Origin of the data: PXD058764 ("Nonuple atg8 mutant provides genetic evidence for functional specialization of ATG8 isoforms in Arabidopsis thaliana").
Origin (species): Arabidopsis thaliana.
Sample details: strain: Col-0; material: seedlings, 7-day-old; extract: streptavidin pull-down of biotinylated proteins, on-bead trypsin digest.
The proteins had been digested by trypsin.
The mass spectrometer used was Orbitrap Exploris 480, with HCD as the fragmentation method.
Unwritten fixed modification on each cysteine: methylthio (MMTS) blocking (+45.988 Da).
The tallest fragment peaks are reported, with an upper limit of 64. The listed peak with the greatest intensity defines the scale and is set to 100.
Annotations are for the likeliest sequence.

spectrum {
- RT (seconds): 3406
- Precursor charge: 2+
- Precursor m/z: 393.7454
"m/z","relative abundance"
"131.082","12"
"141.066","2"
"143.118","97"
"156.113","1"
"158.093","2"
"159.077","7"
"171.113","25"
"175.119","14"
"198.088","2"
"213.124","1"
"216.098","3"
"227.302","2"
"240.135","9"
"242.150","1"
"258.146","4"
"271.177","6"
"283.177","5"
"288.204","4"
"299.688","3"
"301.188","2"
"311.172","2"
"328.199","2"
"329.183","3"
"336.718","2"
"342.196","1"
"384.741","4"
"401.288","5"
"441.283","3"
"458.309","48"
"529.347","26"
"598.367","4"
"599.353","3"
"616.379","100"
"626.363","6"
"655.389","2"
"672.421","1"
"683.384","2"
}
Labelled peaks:
616.379  y6
143.118  a2
458.309  y4
529.347  y5
171.113  b2
175.119  y1
131.082  SA-28 internal
240.135  b3-18
159.077  SA internal
271.177  y2-17
401.288  y3
258.146  b3
288.204  y2
598.367  y6-18
384.741  precursor-18(2+)
216.098  SAG internal
299.688  y6-18(2+)
329.183  b4
441.283  y4-17
599.353  y6-17
311.172  b4-18
301.188  a4
158.093  y1-17
198.088  SAG-18 internal
141.066  SA-18 internal
242.150  AGL internal
Assignment: GLSAGLLR
Confidence: confident
Competing matches: none close
Formula: C34H63N11O10
Monoisotopic mass: 785.4759 Da
Error: +0.4 ppm
Backbone bonds with an ion: 6 of 7
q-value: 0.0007
Protein match: Mitochondrial dicarboxylate/tricarboxylate transporter DTC (DTC, Q9C5M0)
Location: 68-75
Neutral mass: 785.476 Da
Residues the ladder does not order: G1-L2